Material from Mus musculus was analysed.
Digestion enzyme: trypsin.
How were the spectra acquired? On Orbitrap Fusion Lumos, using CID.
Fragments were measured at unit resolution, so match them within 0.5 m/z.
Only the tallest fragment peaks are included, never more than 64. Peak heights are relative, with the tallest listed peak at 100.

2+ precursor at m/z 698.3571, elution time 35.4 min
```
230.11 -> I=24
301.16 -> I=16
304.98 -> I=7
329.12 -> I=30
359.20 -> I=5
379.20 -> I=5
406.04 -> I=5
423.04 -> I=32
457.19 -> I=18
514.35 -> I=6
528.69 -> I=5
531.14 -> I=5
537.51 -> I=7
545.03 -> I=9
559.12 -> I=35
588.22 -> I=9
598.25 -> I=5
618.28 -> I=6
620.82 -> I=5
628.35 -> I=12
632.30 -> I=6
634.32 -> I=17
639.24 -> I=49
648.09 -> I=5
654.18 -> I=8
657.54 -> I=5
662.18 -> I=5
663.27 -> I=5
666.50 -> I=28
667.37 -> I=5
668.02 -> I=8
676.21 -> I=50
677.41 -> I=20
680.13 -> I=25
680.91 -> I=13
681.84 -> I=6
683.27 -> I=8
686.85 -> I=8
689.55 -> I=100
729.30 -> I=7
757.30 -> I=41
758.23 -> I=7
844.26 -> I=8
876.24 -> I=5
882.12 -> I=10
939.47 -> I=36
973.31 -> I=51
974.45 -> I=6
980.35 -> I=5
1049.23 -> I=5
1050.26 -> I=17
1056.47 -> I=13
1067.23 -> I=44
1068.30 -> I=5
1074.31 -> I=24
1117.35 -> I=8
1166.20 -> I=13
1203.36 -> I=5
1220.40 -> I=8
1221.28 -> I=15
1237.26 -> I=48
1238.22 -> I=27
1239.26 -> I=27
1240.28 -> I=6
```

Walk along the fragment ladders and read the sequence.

Neutral precursor mass: 1394.700 Da, from m/z 698.3571 at charge 2+.

y series, C-terminal end first, starting from the mass of water plus a proton (19.018):
y 423.04: +404.02 = unidentified residues
y 639.24: +216.20 = tentatively D + T, or E + S, order unknown
y 882.12: +242.88 = tentatively D + Q, or E + N, or G + W, or R + S, order unknown
y 939.47: +57.35 = G
y 1067.23: +127.76 = Q
What is left from the last y ion to MH+: 328.48 = V with the terminal +229.16

Reading the b ions from the N-terminus, with a proton (1.007) as the start:
b1 329.12: +328.11 = V with the terminal +229.16
b2 457.19: +128.07 = Q
b3 514.35: +57.16 = G
b4 628.35: +114.00 = N
b5 757.30: +128.95 = E
b6 844.26: +86.96 = S
b7 973.31: +129.05 = E
b8 1074.31: +101.00 = T
b9 1221.28: +146.97 = F
Last b -> MH+ - H2O (whole peptide): 156.42 = R

Calculated mass 1394.699 Da; matched peptide [TMT6plex]-VQGNESETFR.

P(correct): 99%
Peak labels: y3 at 423.04, y5 at 639.24, y7 at 882.12, y8 at 939.47, y9 at 1067.23, b1 at 329.12, b2 at 457.19, b3 at 514.35, b4 at 628.35, b5 at 757.30, b6 at 844.26, b7 at 973.31, b8 at 1074.31, b9 at 1221.28, y2-NH3 at 304.98, y3-NH3 at 406.04, y9-H2O at 1049.23, y9-NH3 at 1050.26, b8-H2O at 1056.47, b9-H2O at 1203.36, a1 at 301.16, a5 at 729.30, parent-H2O^2+ at 689.55, b5 isotope at 758.23, b7 isotope at 974.45, y9 isotope at 1068.30